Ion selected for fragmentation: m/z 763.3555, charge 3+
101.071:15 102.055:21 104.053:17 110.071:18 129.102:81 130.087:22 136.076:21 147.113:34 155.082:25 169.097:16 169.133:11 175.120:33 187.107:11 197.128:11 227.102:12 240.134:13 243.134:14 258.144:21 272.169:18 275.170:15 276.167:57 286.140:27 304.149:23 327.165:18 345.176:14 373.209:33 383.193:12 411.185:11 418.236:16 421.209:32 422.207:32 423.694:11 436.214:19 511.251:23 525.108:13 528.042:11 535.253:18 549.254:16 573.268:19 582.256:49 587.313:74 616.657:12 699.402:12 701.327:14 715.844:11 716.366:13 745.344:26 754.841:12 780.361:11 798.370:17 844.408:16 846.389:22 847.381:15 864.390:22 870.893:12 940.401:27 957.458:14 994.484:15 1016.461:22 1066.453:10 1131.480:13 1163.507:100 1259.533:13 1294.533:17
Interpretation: LGPSGANSGGPVMPSDYQHSSSR
Probability: 90%
Calculated monoisotopic mass: 2287.0288 Da; Error: +6.9 ppm; Explained intensity: 32%; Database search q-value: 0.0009; Source protein: Cyclin-dependent kinase 19 (CDK19, Q9BWU1); Position in protein: 442-464; Taxon: Homo sapiens; Neutral mass: 2287.045 Da; Order taken from the database: L1-N7, S8-G10, P11-V12, S15-D16
Peak annotations:
imm. Q 101.071
imm. M 104.053
imm. H 110.071
imm. Y 136.076
y1 175.120
y7-H2O 2+ 423.694
y4 436.214
y5 573.268
y10 2+ 582.256
y6 701.327
b10-H2O 780.361
b10 798.370
y16 2+ 846.389
y7-NH3 847.381
y7 864.390
b12 994.484
y9 1066.453
y10 1163.507
y11 1294.533

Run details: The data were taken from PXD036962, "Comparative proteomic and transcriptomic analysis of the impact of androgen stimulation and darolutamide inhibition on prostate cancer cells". Sample from Homo sapiens. The protease here was trypsin. Instrument = Q Exactive Plus; fragmentation = HCD.